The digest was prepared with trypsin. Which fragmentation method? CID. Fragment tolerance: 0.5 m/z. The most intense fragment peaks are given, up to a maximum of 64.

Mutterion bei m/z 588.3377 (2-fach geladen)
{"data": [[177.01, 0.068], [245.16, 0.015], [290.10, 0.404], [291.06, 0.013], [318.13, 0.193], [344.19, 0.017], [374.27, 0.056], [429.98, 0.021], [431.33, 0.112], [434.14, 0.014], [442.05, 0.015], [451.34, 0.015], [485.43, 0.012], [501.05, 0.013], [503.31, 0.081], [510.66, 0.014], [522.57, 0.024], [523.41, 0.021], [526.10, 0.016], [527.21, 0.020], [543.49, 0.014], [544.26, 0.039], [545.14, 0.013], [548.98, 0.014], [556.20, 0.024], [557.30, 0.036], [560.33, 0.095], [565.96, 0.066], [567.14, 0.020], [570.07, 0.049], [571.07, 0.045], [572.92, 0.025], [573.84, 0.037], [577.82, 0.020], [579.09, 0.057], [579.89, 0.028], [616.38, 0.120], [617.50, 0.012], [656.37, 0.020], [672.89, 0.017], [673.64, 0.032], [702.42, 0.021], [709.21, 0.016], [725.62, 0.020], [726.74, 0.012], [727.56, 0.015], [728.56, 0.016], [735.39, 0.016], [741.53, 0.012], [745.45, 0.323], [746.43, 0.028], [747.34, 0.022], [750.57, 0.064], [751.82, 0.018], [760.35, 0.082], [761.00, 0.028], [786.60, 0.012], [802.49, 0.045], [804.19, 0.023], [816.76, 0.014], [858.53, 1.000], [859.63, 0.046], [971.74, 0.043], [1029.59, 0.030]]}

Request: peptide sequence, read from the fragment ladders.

A precursor at m/z 588.3377 with charge 2+ means a neutral mass of 1174.661 Da.

With water plus a proton (19.018) as the starting point, the y ladder from the C-terminus reads:
y? 374.27: +355.25 = residues left unassigned
y? 503.31: +129.04 = E
y? 616.38: +113.07 = L/I
y? 745.45: +129.07 = E
y? 858.53: +113.08 = L/I
y? 971.74: +113.21 = L/I
How far from the last y ion to MH+? 203.93 = F with the terminal +57.02

b series, read from the N-terminus, starting from a proton (1.007):
b2 318.13: +317.12 = possibly M + W (order not shown)
b3 431.33: +113.20 = L/I
b4 560.33: +129.00 = E
b6 802.49: +242.16 = possibly E + L/I, or K/Q + N (order not shown)
b8 1029.59: +227.10 = possibly A + R, or K/Q + V, or L/I + N (order not shown)
From the last b ion to the whole peptide (MH+, less water): 128.07 = K/Q

Sequence with mass gaps: [Carbamidomethyl]-FLLELE[227.10 Da](K/Q). L is written for L/I.

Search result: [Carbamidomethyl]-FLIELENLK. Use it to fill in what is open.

- NL: calculated 227.127, observed 227.10
Total: 1174.660 Da calculated, 1174.661 Da from the precursor.

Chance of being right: 85%
Annotated peaks:
- 290.10: a2
- 318.13: b2
- 374.27: y3
- 429.98: y7++
- 431.33: b3
- 503.31: y4
- 560.33: b4
- 616.38: y5
- 617.50: y5 13C
- 745.45: y6
- 746.43: y6 13C
- 802.49: b6
- 858.53: y7
- 859.63: y7 13C
- 971.74: y8
- 1029.59: b8